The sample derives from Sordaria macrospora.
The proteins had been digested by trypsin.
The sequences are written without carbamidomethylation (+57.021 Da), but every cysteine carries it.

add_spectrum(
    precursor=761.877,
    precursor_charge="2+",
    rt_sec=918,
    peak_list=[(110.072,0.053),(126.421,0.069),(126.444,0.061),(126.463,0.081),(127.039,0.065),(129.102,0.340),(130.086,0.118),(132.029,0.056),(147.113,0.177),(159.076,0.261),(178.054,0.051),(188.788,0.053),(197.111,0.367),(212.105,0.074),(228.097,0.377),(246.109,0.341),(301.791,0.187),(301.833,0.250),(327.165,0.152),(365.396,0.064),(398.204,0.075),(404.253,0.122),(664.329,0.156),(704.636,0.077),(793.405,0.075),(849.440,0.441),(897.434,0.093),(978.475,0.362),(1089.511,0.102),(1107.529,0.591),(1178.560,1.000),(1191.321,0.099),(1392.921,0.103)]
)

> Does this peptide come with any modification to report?
None to report.

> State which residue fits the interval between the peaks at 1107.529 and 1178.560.
Gap of 71.031 observed, consistent with residue mass 71.037 for alanine (A).

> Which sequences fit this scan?
- SASVAEEGKMESGIK: 0.99

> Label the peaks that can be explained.
1178.560 (y11), 1107.529 (y10), 849.440 (y8), 228.097 (b3-H2O), 978.475 (y9), 246.109 (b3), 129.102 (y1-H2O), 159.076 (b2), 147.113 (y1), 664.329 (y6), 327.165 (b4-H2O), 404.253 (y4), 130.086 (y1-NH3), 1089.511 (y10-H2O), 398.204 (b5-H2O)

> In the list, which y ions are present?
y1, y4, y6, y8, y9, y10 and y11.

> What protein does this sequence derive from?
Methyltransferase (SMACR_01942, A0A8S8ZGM6), residues 295 to 309.